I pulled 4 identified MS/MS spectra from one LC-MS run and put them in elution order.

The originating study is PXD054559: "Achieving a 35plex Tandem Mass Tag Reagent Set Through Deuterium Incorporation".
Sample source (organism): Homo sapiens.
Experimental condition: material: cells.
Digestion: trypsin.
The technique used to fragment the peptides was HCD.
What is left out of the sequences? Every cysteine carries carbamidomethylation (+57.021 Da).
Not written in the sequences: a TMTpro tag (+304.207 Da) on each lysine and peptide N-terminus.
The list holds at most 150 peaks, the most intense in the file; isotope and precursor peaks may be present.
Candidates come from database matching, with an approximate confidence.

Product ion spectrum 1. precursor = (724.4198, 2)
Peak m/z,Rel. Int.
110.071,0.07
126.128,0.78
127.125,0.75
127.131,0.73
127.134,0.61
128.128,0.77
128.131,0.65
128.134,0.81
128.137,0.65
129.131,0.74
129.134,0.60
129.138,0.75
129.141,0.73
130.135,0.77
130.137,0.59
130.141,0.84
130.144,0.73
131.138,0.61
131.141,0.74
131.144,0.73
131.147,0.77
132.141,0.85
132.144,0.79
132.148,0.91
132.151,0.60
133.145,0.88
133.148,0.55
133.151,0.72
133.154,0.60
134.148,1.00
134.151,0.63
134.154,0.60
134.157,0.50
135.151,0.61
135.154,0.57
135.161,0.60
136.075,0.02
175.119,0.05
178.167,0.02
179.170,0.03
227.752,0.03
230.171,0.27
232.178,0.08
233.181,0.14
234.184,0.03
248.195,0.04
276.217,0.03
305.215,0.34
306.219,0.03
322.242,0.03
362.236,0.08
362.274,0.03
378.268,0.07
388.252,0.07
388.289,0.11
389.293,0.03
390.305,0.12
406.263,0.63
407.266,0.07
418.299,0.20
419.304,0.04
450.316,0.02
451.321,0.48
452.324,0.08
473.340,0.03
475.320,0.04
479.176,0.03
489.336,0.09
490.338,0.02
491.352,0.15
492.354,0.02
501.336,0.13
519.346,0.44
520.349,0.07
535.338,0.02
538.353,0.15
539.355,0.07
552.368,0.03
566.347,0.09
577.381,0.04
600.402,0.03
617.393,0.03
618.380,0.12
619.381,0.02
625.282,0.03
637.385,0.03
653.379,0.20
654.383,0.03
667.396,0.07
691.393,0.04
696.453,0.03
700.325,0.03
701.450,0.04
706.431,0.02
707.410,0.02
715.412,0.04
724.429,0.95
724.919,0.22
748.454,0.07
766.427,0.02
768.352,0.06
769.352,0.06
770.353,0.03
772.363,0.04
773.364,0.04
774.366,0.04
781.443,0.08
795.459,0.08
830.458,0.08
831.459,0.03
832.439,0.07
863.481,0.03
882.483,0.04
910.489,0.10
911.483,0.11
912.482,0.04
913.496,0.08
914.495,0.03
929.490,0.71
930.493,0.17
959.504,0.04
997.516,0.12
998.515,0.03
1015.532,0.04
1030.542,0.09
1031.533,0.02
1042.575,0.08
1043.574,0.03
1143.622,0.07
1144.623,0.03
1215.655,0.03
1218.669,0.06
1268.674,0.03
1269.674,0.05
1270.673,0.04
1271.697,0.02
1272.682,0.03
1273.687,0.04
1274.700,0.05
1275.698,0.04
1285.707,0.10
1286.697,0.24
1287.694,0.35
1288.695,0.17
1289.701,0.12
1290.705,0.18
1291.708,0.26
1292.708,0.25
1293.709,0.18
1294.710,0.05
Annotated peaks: 451.321 is y1, 538.353 is y2, 653.379 is y3, 929.490 is y5, 1030.542 is y6, 418.299 is b1, 519.346 is b2, 795.459 is b4, 910.489 is b5, 997.516 is b6, 911.483 is y5-H2O, 501.336 is b2-H2O, 390.305 is a1, 491.352 is a2, 715.412 is p-H2O^2, 479.176 is internal FEDS, 305.215 is whole tag, 126.128 is reporter ion, 127.125 is reporter ion, 127.131 is reporter ion, 127.134 is reporter ion, 128.128 is reporter ion, 128.131 is reporter ion, 128.134 is reporter ion, 128.137 is reporter ion, 129.131 is reporter ion, 129.134 is reporter ion, 129.138 is reporter ion, 129.141 is reporter ion, 130.135 is reporter ion, 130.137 is reporter ion, 130.141 is reporter ion, 130.144 is reporter ion, 131.138 is reporter ion, 131.141 is reporter ion, 131.144 is reporter ion, 131.147 is reporter ion, 132.141 is reporter ion, 132.144 is reporter ion, 132.148 is reporter ion, 132.151 is reporter ion, 133.145 is reporter ion, 133.148 is reporter ion, 133.151 is reporter ion, 133.154 is reporter ion, 134.148 is reporter ion, 134.151 is reporter ion, 134.154 is reporter ion, 134.157 is reporter ion, 135.151 is reporter ion, 135.154 is reporter ion, 135.161 is reporter ion, 306.219 is whole tag isotope, 419.304 is b1 isotope, 452.324 is y1 isotope, 492.354 is a2 isotope, 520.349 is b2 isotope, 539.355 is y2 isotope, 654.383 is y3 isotope, 912.482 is y5-H2O isotope, 930.493 is y5 isotope, 998.515 is b6 isotope
Candidate sequences:
1. ITFEDSK (0.90)
Precursor error: +2.4 ppm
Bond coverage: 5 of 6

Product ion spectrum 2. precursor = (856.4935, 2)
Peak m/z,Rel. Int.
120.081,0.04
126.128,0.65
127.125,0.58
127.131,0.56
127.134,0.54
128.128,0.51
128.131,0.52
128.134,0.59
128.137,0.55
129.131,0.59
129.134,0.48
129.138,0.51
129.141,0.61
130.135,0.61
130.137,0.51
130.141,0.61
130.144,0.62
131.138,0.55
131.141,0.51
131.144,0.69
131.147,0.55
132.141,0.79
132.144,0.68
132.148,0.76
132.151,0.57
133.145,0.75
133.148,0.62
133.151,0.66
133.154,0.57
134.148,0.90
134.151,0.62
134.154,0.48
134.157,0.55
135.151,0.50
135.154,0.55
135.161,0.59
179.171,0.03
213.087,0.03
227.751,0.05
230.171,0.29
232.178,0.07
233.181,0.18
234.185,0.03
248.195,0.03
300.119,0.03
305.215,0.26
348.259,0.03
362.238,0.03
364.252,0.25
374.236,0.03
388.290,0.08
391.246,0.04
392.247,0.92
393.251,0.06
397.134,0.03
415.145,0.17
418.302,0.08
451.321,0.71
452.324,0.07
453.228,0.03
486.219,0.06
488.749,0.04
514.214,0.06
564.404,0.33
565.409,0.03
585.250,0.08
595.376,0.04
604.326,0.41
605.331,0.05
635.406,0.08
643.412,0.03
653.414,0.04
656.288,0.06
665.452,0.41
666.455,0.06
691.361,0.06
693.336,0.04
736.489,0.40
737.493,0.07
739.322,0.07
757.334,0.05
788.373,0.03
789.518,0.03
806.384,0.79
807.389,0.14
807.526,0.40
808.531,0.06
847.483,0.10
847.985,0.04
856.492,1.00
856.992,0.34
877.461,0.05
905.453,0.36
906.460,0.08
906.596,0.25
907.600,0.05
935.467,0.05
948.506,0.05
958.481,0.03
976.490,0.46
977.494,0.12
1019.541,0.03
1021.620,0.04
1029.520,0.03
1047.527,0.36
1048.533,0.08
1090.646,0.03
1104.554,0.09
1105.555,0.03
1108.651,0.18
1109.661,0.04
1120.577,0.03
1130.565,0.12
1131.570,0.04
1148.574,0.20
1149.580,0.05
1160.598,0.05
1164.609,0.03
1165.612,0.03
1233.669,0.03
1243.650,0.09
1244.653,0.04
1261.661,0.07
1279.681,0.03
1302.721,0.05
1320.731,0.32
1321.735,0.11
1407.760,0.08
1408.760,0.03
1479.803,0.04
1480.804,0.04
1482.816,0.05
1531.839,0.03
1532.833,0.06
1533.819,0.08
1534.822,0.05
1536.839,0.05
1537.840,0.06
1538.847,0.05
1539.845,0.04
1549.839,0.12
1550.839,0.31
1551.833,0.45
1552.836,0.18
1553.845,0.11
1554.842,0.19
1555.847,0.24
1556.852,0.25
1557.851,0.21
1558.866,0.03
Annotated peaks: 451.321 is y1, 564.404 is y2, 665.452 is y3, 736.489 is y4, 807.526 is y5, 906.596 is y6, 1021.620 is y7, 1108.651 is y8, 1320.731 is y10, 392.247 is b1, 604.326 is b3, 691.361 is b4, 806.384 is b5, 905.453 is b6, 976.490 is b7, 1047.527 is b8, 1148.574 is b9, 1261.661 is b10, 789.518 is y5-H2O, 1090.646 is y8-H2O, 1302.721 is y10-H2O, 788.373 is b5-H2O, 958.481 is b7-H2O, 1029.520 is b8-H2O, 1130.565 is b9-H2O, 1243.650 is b10-H2O, 364.252 is a1, 877.461 is a6, 1120.577 is a9, 1233.669 is a10, 847.483 is p-H2O^2, 856.492 is p^2, 213.087 is internal PD, 300.119 is internal PDS, 415.145 is internal PDSD, 514.214 is internal PDSDV, 585.250 is internal PDSDVA, 305.215 is whole tag, 126.128 is reporter ion, 127.125 is reporter ion, 127.131 is reporter ion, 127.134 is reporter ion, 128.128 is reporter ion, 128.131 is reporter ion, 128.134 is reporter ion, 128.137 is reporter ion, 129.131 is reporter ion, 129.134 is reporter ion, 129.138 is reporter ion, 129.141 is reporter ion, 130.135 is reporter ion, 130.137 is reporter ion, 130.141 is reporter ion, 130.144 is reporter ion, 131.138 is reporter ion, 131.141 is reporter ion, 131.144 is reporter ion, 131.147 is reporter ion, 132.141 is reporter ion, 132.144 is reporter ion, 132.148 is reporter ion, 132.151 is reporter ion, 133.145 is reporter ion, 133.148 is reporter ion, 133.151 is reporter ion, 133.154 is reporter ion, 134.148 is reporter ion, 134.151 is reporter ion, 134.154 is reporter ion, 134.157 is reporter ion, 135.151 is reporter ion, 135.154 is reporter ion, 135.161 is reporter ion, 393.251 is b1 isotope, 452.324 is y1 isotope, 565.409 is y2 isotope, 605.331 is b3 isotope, 666.455 is y3 isotope, 737.493 is y4 isotope, 807.389 is b5 isotope, 808.531 is y5 isotope, 847.985 is p-H2O^2 isotope, 856.992 is p^2 isotope, 906.460 is b6 isotope, 907.600 is y6 isotope, 977.494 is b7 isotope, 1048.533 is b8 isotope, 1109.661 is y8 isotope, 1131.570 is b9-H2O isotope, 1149.580 is b9 isotope, 1244.653 is b10-H2O isotope, 1321.735 is y10 isotope
Candidate sequences:
1. SPDSDVAATLK (0.99)
Precursor error: +4.4 ppm
Bond coverage: 9 of 10
From protein: Eukaryotic translation initiation factor 5B (EIF5B, O60841)

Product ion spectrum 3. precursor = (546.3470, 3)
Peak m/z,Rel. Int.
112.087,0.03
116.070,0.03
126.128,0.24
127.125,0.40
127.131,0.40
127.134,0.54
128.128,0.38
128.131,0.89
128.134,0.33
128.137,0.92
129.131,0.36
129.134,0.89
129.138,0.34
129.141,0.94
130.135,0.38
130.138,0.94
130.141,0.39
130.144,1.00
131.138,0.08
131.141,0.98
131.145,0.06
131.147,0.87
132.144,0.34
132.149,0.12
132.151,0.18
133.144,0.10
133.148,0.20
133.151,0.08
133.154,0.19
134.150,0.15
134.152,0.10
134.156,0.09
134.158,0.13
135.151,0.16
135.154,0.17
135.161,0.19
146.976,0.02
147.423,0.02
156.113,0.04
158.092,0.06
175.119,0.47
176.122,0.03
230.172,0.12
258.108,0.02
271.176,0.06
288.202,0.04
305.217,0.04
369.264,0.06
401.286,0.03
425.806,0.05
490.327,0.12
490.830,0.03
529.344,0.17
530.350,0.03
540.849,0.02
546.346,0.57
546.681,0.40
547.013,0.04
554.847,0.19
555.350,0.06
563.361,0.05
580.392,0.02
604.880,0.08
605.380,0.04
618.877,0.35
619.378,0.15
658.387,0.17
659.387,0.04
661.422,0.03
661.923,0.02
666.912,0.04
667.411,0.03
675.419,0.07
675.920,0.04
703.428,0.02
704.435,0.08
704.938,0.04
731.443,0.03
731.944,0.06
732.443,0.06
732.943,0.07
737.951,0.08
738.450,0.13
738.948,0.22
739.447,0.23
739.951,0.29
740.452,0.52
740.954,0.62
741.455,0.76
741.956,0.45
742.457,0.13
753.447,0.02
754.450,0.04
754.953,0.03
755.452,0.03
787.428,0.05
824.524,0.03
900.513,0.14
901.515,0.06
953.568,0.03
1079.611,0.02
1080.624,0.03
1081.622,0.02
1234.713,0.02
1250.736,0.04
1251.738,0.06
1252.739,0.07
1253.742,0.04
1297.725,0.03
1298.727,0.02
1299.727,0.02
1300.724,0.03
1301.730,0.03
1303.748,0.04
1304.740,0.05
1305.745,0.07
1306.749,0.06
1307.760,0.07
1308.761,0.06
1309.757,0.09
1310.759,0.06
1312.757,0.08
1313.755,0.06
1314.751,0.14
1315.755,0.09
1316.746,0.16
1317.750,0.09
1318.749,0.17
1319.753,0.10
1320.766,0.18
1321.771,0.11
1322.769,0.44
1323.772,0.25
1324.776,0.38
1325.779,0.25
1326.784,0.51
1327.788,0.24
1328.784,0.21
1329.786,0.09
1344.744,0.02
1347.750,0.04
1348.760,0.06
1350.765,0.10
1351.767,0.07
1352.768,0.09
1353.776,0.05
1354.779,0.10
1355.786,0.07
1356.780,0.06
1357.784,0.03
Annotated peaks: 175.119 is y1, 288.202 is y2, 401.286 is y3, 529.344 is y4, 658.387 is y5, 787.428 is y6, 900.513 is y7, 369.264 is b1^2, 425.806 is b2^2, 490.327 is b3^2, 554.847 is b4^2, 618.877 is b5^2, 675.419 is b6^2, 158.092 is y1-NH3, 271.176 is y2-NH3, 666.912 is b6-NH3^2, 546.346 is p^3, 112.087 is immonium R-NH3, 305.217 is whole tag, 126.128 is reporter ion, 127.125 is reporter ion, 127.131 is reporter ion, 127.134 is reporter ion, 128.128 is reporter ion, 128.131 is reporter ion, 128.134 is reporter ion, 128.137 is reporter ion, 129.131 is reporter ion, 129.134 is reporter ion, 129.138 is reporter ion, 129.141 is reporter ion, 130.135 is reporter ion, 130.138 is reporter ion, 130.141 is reporter ion, 130.144 is reporter ion, 131.138 is reporter ion, 131.141 is reporter ion, 131.145 is reporter ion, 131.147 is reporter ion, 132.144 is reporter ion, 132.149 is reporter ion, 132.151 is reporter ion, 133.144 is reporter ion, 133.148 is reporter ion, 133.151 is reporter ion, 133.154 is reporter ion, 134.150 is reporter ion, 134.152 is reporter ion, 134.156 is reporter ion, 134.158 is reporter ion, 135.151 is reporter ion, 135.154 is reporter ion, 135.161 is reporter ion, 176.122 is y1 isotope, 490.830 is b3^2 isotope, 530.350 is y4 isotope, 546.681 is p^3 isotope, 547.013 is p^3 2nd isotope, 555.350 is b4^2 isotope, 619.378 is b5^2 isotope, 659.387 is y5 isotope, 667.411 is b6-NH3^2 isotope, 675.920 is b6^2 isotope, 901.515 is y7 isotope
Candidate sequences:
1. KLEEQILR (0.99)
Precursor error: +1.4 ppm
Bond coverage: 7 of 7
From protein: PAXIP1-associated glutamate-rich protein 1 (PAGR1, Q9BTK6)

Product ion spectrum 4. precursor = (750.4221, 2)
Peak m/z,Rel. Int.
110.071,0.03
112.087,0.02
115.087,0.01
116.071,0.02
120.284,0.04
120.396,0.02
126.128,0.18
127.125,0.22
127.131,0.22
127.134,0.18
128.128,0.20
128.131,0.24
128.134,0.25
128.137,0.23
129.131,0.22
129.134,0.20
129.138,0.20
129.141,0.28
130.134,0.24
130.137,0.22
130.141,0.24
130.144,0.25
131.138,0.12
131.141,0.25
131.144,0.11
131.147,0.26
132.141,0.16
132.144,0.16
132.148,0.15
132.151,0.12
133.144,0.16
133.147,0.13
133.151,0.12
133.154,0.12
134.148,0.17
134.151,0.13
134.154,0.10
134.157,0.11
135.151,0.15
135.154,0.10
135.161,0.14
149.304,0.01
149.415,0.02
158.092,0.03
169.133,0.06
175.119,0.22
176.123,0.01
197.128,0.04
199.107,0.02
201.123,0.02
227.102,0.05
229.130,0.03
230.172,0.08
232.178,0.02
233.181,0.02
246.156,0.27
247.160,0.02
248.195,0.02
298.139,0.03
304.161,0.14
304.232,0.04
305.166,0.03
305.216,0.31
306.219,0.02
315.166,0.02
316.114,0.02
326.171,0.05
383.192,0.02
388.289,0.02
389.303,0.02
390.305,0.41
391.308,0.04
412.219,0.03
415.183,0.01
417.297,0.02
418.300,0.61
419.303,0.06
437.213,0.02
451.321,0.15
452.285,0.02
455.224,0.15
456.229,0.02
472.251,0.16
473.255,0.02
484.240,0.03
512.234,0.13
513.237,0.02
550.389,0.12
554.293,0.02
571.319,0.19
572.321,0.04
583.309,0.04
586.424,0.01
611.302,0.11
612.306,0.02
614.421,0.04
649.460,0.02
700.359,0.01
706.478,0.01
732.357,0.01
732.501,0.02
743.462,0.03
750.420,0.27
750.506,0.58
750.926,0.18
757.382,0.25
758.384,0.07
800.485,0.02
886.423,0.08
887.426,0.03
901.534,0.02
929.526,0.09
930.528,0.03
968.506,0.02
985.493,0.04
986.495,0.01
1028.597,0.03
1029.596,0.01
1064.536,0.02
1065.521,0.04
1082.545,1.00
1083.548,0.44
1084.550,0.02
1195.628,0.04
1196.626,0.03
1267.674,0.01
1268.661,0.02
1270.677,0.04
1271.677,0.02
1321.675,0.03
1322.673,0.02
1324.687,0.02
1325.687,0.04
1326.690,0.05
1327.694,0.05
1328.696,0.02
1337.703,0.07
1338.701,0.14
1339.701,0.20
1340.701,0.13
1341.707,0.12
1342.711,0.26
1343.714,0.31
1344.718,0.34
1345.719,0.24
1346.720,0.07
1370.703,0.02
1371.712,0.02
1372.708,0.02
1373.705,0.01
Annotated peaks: 175.119 is y1, 246.156 is y2, 472.251 is y4, 571.319 is y5, 700.359 is y6, 757.382 is y7, 886.423 is y8, 985.493 is y9, 1082.545 is y10, 418.300 is b1, 614.421 is b3, 743.462 is b4, 800.485 is b5, 929.526 is b6, 1028.597 is b7, 158.092 is y1-NH3, 229.130 is y2-NH3, 455.224 is y4-NH3, 554.293 is y5-NH3, 484.240 is y9-H2O^2, 1064.536 is y10-H2O, 1065.521 is y10-NH3, 390.305 is a1, 586.424 is a3, 901.534 is a6, 750.420 is p^2, 169.133 is internal PV-CO, 197.128 is internal PV, 199.107 is internal PE-CO, 227.102 is internal PE, 298.139 is internal PEA, 316.114 is internal EGE, 326.171 is internal PVE, 383.192 is internal PVEG, 415.183 is internal VEGE, 512.234 is internal PVEGE, 611.302 is internal PVEGEV, 112.087 is immonium R-NH3, 305.216 is whole tag, 126.128 is reporter ion, 127.125 is reporter ion, 127.131 is reporter ion, 127.134 is reporter ion, 128.128 is reporter ion, 128.131 is reporter ion, 128.134 is reporter ion, 128.137 is reporter ion, 129.131 is reporter ion, 129.134 is reporter ion, 129.138 is reporter ion, 129.141 is reporter ion, 130.134 is reporter ion, 130.137 is reporter ion, 130.141 is reporter ion, 130.144 is reporter ion, 131.138 is reporter ion, 131.141 is reporter ion, 131.144 is reporter ion, 131.147 is reporter ion, 132.141 is reporter ion, 132.144 is reporter ion, 132.148 is reporter ion, 132.151 is reporter ion, 133.144 is reporter ion, 133.147 is reporter ion, 133.151 is reporter ion, 133.154 is reporter ion, 134.148 is reporter ion, 134.151 is reporter ion, 134.154 is reporter ion, 134.157 is reporter ion, 135.151 is reporter ion, 135.154 is reporter ion, 135.161 is reporter ion, 176.123 is y1 isotope, 247.160 is y2 isotope, 306.219 is whole tag isotope, 391.308 is a1 isotope, 419.303 is b1 isotope, 456.229 is y4-NH3 isotope, 473.255 is y4 isotope, 513.237 is internal PVEGE isotope, 572.321 is y5 isotope, 612.306 is internal PVEGEV isotope, 750.926 is p^2 isotope, 758.384 is y7 isotope, 887.426 is y8 isotope, 930.528 is b6 isotope, 986.495 is y9 isotope, 1029.596 is b7 isotope, 1083.548 is y10 isotope, 1084.550 is y10 2nd isotope
Candidate sequences:
1. IPVEGEVPEAR (0.99)
Precursor error: -1.3 ppm
Bond coverage: 9 of 10
From protein: tRNA wybutosine-synthesizing protein 4 (LCMT2, O60294)